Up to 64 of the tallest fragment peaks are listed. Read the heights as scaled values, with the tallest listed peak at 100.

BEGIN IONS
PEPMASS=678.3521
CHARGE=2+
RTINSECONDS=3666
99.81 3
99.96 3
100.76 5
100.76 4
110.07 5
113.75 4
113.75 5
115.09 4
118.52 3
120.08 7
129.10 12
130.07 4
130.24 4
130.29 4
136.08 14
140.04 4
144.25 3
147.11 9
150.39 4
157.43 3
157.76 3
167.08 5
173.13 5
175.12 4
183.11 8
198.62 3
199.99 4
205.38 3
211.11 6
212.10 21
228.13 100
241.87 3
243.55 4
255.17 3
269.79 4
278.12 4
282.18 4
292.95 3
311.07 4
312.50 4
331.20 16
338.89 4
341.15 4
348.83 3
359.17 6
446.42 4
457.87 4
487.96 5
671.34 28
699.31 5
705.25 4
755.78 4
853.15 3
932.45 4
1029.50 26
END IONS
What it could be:
1. LNVPNFPQDPSK - 0.99
Modified residues: none | Formula: C61H94N16O19 | Calculated monoisotopic mass: 1354.6881 Da | Bond coverage: 6 of 11 | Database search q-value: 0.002 | Neutral mass: 1354.690 Da
Interpreted peaks: 120.08: immonium F, 129.10: y1-H2O, 147.11: y1, 211.11: b2-NH3, 212.10: int PN, 228.13: b2, 331.20: y3, 341.15: int PQD, 359.17: int PNF, 671.34: y6, 699.31: int PNFPQD, 932.45: y8, 1029.50: y9

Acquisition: The digesting enzyme was trypsin. Analysis was carried out on Q Exactive.